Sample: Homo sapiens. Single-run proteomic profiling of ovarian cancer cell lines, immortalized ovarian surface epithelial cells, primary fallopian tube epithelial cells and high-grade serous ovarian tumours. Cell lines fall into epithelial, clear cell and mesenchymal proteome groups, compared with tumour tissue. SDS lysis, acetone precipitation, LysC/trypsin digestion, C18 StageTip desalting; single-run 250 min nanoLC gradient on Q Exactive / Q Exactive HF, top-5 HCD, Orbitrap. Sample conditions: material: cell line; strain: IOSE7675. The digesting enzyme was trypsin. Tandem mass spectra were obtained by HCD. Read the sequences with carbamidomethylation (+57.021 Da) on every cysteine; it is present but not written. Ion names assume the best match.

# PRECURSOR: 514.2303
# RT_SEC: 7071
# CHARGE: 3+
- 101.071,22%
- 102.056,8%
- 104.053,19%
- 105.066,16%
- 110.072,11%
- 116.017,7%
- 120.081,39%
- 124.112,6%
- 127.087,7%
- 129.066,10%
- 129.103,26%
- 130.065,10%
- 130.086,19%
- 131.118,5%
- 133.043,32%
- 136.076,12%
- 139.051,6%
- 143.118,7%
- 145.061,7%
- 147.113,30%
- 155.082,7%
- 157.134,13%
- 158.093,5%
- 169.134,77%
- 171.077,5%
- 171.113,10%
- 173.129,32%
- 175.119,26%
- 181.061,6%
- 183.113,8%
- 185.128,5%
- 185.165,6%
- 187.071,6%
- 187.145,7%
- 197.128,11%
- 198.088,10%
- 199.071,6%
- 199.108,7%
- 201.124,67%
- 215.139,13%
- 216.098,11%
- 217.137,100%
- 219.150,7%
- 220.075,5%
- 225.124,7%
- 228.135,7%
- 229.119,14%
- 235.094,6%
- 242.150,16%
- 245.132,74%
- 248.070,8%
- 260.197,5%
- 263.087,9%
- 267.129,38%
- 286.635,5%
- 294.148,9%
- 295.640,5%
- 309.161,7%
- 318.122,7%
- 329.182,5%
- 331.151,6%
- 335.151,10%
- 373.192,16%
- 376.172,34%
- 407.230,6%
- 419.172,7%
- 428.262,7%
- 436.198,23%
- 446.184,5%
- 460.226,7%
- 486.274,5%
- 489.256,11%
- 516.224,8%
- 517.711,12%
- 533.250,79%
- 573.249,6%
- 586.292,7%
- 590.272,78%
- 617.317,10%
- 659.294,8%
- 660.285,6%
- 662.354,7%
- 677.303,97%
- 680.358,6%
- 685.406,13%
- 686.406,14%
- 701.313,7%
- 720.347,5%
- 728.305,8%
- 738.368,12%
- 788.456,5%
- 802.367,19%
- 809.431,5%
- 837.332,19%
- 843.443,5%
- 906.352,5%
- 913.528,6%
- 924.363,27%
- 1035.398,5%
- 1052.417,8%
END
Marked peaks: 175.119 -> y1, 335.151 -> y2, 436.198 -> y3, 533.250 -> y4, 267.129 -> y4^2, 590.272 -> y5, 295.640 -> y5^2, 677.303 -> y6, 837.332 -> y7, 419.172 -> y7^2, 924.363 -> y8, 1052.417 -> y9, 245.132 -> b2, 376.172 -> b3, 489.256 -> b4, 617.317 -> b5, 158.093 -> y1-NH3, 318.122 -> y2-NH3, 516.224 -> y4-NH3, 573.249 -> y5-NH3, 286.635 -> y5-H2O^2, 659.294 -> y6-H2O, 906.352 -> y8-H2O, 1035.398 -> y9-NH3, 517.711 -> y9-H2O^2, 217.137 -> a2, 127.087 -> int GP-CO, 145.061 -> int SG, 155.082 -> int GP, 171.113 -> int PT-CO, 198.088 -> int QS-H2O, 199.108 -> int PT, 216.098 -> int QS, 220.075 -> int SC-CO, 235.094 -> int MM-CO, 242.150 -> int LQ, 248.070 -> int SC, 263.087 -> int MM, 329.182 -> int LQS, 373.192 -> int MLQ, 460.226 -> int MLQS, 101.071 -> immonium Q, 104.053 -> immonium M, 133.043 -> immonium C(cam)
Peptide matches:
#1 LMMLQSCSGPTCR (very strong, 99%)
Mods: only the fixed ones
Calculated monoisotopic mass: 1539.6666 Da
Matched intensity: 57%
From protein: N-acetylglucosamine-6-sulfatase (GNS, P15586)
Protein positions: 507-519
Organism: Homo sapiens
Measured neutral mass: 1539.669 Da
Residues whose order the peaks leave open: L1-M2